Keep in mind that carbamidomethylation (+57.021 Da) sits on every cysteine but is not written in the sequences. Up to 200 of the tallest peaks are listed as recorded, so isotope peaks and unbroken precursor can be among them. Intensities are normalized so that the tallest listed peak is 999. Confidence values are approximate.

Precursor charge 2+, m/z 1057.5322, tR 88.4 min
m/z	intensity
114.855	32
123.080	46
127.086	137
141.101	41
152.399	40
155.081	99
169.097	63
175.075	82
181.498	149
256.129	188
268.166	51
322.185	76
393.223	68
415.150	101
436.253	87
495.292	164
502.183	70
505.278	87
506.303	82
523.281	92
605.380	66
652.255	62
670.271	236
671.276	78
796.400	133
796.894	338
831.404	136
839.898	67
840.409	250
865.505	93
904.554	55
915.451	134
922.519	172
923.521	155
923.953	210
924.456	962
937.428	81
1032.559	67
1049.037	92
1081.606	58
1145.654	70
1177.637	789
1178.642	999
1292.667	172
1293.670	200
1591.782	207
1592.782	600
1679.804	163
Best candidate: GPLPASPSDDPSAGPYVLAFR
Match confidence: confident
PTMs: none; Molecular formula: C96H144N24O30; Monoisotopic mass: 2113.0480 Da; Mass error: +0.9 ppm; Share of listed intensity explained: 58%; From protein: Uncharacterized protein (KIW84_032157, A0A9D4XUD1); Observed mass: 2113.050 Da; Residues the ladder does not order: G1-P2, P4-A5, P7-D9, P11-A13, P15-Y16, F20-R21
Fragment annotation:
y(2)	322.19
y(3)	393.22
y(4)	506.30
y(5)	605.38
y(7)	865.51
y(8)	922.52
y(11)	1177.64
y(12)	1292.67
y(15)	1591.78
y(15)(2+)	796.40
y(16)(2+)	839.90
y(18)(2+)	923.95
b(2)	155.08
b(3)	268.17
b(5)	436.25
b(6)	523.28
b(10)	937.43
y(16)-17(2+)	831.40
y(18)-17(2+)	915.45
b(6)-18	505.28
a(2)	127.09
a(6)	495.29
precursor-17(2+)	1049.04
internal-PAS	256.13
y(8) isotope	923.52
y(11) isotope	1178.64
y(12) isotope	1293.67

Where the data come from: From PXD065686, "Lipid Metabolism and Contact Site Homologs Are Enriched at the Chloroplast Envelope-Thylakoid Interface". Taxon: Lathyrus oleraceus. Cleavage enzyme: trypsin. Instrument | Orbitrap Eclipse.